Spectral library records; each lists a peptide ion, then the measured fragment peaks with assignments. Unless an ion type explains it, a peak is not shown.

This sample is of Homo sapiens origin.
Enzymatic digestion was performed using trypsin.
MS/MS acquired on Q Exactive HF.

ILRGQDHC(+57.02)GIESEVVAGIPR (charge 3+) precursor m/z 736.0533
158.093 [0.27] y1-NH3
171.113 [0.13] GI internal
175.119 [0.36] y1
199.180 [0.12] a2
218.060 [0.15] C(+57.02)G internal
242.150 [0.21] AGI internal
255.146 [0.49] y2-NH3
272.172 [0.38] y2
331.143 [0.12] C(+57.02)GI internal
410.727 [0.42] b7++
442.278 [0.32] y4
490.741 [0.41] b8++
513.316 [0.59] y5
519.252 [1.00] b9++
575.795 [0.37] b10++
612.384 [0.67] y6
640.316 [0.31] b11++
683.385 [0.82] b6
683.829 [0.13] b12++
711.453 [0.54] y7
739.348 [0.25] b13-H2O++
748.352 [0.29] b13++
797.882 [0.14] b14++
802.431 [0.08] b7-H2O
820.444 [0.52] b7
840.494 [0.27] y8
927.527 [0.72] y9
1038.554 [0.14] y10-H2O
1056.571 [0.73] y10
1169.645 [0.16] y11
1226.676 [0.35] y12
1386.698 [0.16] y13
Est. probability: 99%

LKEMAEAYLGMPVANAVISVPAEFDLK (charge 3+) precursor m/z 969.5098
201.124 [0.06] IS internal
242.187 [0.06] b2
257.125 [0.06] ANA internal
260.198 [0.14] y2
268.165 [0.14] PVA internal
285.156 [0.06] VAN internal
298.140 [0.15] PAE internal
371.230 [0.05] b3
375.225 [0.05] y3
382.209 [0.16] PVAN internal
445.210 [0.07] PAEF internal
453.246 [0.22] PVANA internal
522.292 [0.15] y4
552.317 [0.05] PVANAV internal
560.235 [0.40] PAEFD internal
651.339 [0.08] y5
673.321 [0.12] PAEFDL internal
722.373 [0.05] y6
773.383 [0.07] b7
801.412 [0.06] y7-H2O
819.426 [1.00] y7
845.423 [0.08] b16++
918.500 [0.15] y8
936.448 [0.11] b8
1005.527 [0.34] y9
1049.526 [0.15] b9
1106.556 [0.14] b10
1118.611 [0.38] y10
1237.594 [0.24] b11
Est. probability: 99%